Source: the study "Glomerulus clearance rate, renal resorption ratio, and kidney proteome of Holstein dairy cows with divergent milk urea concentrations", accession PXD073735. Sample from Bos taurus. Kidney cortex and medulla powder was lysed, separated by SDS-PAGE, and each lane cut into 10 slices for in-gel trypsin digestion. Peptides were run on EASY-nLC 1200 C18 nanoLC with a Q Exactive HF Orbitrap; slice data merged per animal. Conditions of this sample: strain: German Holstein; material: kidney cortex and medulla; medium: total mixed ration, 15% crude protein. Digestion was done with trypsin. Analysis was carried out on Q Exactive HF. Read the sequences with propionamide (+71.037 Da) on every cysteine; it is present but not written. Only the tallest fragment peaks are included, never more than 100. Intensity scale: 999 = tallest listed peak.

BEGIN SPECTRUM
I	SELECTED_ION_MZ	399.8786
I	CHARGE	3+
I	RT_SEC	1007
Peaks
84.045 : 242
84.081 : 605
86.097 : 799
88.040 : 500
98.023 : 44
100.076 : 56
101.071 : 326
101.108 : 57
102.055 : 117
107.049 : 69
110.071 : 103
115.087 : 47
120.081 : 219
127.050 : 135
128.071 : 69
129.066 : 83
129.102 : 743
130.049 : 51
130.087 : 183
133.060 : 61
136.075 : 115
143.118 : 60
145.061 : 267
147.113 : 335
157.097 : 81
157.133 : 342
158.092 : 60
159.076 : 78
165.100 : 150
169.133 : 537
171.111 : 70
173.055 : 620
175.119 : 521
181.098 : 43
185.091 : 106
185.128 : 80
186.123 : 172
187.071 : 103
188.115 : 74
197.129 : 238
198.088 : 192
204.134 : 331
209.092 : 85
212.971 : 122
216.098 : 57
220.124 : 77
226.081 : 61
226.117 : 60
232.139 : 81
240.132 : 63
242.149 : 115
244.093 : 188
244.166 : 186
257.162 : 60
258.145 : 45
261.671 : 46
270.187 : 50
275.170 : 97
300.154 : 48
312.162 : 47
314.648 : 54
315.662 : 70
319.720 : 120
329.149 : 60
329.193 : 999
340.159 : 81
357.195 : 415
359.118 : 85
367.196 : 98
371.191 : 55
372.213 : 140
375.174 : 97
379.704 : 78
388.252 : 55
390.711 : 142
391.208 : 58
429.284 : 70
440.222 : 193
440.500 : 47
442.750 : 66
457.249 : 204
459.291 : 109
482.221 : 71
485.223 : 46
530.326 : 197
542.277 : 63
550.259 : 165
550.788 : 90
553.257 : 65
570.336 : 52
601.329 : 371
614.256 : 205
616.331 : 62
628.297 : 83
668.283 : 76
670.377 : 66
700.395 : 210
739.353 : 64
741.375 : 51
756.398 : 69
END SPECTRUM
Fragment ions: [(175.119, "y1"), (232.139, "y2"), (329.193, "y3"), (165.100, "y3²⁺"), (457.249, "y4"), (570.336, "y5"), (756.398, "y7"), (442.750, "y8²⁺"), (550.788, "y10²⁺"), (185.091, "b2"), (628.297, "b6"), (314.648, "b6²⁺"), (741.375, "b7"), (371.191, "b7²⁺"), (158.092, "y1-NH3"), (312.162, "y3-NH3"), (440.222, "y4-NH3"), (542.277, "y10-NH3²⁺"), (157.097, "a2"), (300.154, "internal DAL"), (84.045, "Imm-E-H2O"), (84.081, "Imm-K-NH3"), (86.097, "Imm-L/I"), (88.040, "Imm-D"), (101.071, "Imm-Q"), (101.108, "Imm-K"), (102.055, "Imm-E")]
ID: PSEKDALQPGR (confidence 0.99)
Modified residues: none; Elemental formula: C50H84N16O18; Theoretical neutral mass: 1196.6149 Da; Share of listed intensity explained: 36%; Stretches of unproven order: D5-A6